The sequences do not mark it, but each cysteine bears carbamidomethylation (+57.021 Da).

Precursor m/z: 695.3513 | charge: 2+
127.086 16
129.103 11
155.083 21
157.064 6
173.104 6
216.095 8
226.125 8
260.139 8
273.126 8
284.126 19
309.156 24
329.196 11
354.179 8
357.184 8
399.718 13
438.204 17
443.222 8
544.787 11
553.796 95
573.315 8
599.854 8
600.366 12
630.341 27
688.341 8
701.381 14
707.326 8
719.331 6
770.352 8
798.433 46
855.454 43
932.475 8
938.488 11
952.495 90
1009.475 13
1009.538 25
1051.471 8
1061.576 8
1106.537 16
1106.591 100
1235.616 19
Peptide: GPEPGPGPAGLMGPR
Estimated probability: 0.99
Modifications: none
Elemental formula: C60H96N18O18S
Calculated mass: 1388.6871 Da
Precursor mass error: +0.7 ppm
Explained intensity: 74%
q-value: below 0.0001
Measured neutral mass: 1388.688 Da
Order not fixed by the main ion series: G1-P2, L11-M12, G13-R15
Peak labels:
127.086 → a2
155.083 → b2
284.126 → b3
309.156 → internal PGPG
329.196 → y3
399.718 → y8++
438.204 → b5
553.796 → y12++
573.315 → y5
630.341 → y6
701.381 → y7
798.433 → y8
855.454 → y9
952.495 → y10
1009.538 → y11
1106.591 → y12
1235.616 → y13

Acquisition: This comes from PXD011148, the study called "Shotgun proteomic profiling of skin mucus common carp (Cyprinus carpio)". The specimen is from Cyprinus carpio. Sample details: material: skin mucus; treatment: non-exposed control; group: non-exposed control. The enzyme used for digestion was trypsin. Source instrument: TripleTOF 5600.